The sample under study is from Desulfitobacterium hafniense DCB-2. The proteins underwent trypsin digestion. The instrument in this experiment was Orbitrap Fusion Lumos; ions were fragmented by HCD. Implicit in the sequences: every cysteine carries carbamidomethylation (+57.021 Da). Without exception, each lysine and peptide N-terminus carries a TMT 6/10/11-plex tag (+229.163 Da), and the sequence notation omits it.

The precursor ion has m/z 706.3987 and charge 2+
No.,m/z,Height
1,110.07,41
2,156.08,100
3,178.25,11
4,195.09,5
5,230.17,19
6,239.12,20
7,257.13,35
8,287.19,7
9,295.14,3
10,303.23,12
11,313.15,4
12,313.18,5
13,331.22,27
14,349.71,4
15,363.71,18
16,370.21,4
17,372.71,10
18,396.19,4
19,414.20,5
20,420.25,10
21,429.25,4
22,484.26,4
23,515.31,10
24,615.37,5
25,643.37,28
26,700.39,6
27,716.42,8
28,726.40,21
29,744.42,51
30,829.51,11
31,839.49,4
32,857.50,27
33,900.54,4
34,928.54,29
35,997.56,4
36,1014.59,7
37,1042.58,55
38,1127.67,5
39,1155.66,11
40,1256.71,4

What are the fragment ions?
156.08 → y(1) +H
257.13 → y(2) +T
370.21 → y(3) +L
484.26 → y(4) +N
331.22 → b(1) +T
515.31 → b(3) +PS
643.37 → b(4) +Q
744.42 → b(5) +T
857.50 → b(6) +L
928.54 → b(7) +A
1042.58 → b(8) +N
1155.66 → b(9) +L
1256.71 → b(10) +T
239.12 → y(2)-H2O
726.40 → b(5)-H2O
839.49 → b(6)-H2O
303.23 → a(1)
615.37 → a(4)
716.42 → a(5)
829.51 → a(6)
900.54 → a(7)
1014.59 → a(8)
1127.67 → a(9)
295.14 → PSQ-H2O internal
313.15 → PSQ internal
414.20 → PSQT internal
110.07 → H immonium
230.17 → cleaved tag

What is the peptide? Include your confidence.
{"TPSQTLANLTH": "confident"}